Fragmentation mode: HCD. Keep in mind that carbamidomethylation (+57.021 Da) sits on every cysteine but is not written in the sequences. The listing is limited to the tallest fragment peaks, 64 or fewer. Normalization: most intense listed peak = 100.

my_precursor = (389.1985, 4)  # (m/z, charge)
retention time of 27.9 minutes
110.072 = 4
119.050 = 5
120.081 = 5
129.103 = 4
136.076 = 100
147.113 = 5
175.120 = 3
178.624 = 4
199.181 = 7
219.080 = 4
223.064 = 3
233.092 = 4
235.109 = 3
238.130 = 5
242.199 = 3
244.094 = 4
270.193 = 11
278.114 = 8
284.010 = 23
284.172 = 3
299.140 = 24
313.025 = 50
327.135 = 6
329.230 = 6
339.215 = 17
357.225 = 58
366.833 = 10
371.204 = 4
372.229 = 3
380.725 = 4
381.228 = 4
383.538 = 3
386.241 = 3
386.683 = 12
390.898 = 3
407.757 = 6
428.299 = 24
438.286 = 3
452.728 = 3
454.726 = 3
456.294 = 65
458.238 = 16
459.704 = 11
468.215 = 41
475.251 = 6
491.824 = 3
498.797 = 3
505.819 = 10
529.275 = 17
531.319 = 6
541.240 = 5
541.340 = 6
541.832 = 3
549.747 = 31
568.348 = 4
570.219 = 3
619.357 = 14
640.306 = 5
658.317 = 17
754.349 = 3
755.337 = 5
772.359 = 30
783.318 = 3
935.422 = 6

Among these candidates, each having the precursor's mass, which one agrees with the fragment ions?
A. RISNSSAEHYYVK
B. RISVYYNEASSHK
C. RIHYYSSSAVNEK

Choice B, RISVYYNEASSHK.

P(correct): 0.99
Peak assignments: 136.076 imm(Y) | 456.294 b4 | 357.225 b3 | 468.215 y8^2 | 549.747 y9^2 | 772.359 y7 | 428.299 a4 | 299.140 int. YY-CO | 339.215 b3-H2O | 658.317 y6 | 529.275 y5 | 458.238 y4 | 619.357 b5 | 386.683 y7^2 | 270.193 b2 | 459.704 y8-NH3^2 | 366.833 y9^3 | 278.114 int. YN | 327.135 int. YY | 935.422 y8 | 329.230 a3 | 147.113 y1 | 755.337 y7-NH3 | 640.306 y6-H2O | 244.094 int. NE | 129.103 y1-H2O | 371.204 y3 | 110.072 imm(H) | 284.172 y2 | 570.219 int. YYNE | 438.286 b4-H2O | 754.349 y7-H2O | 242.199 a2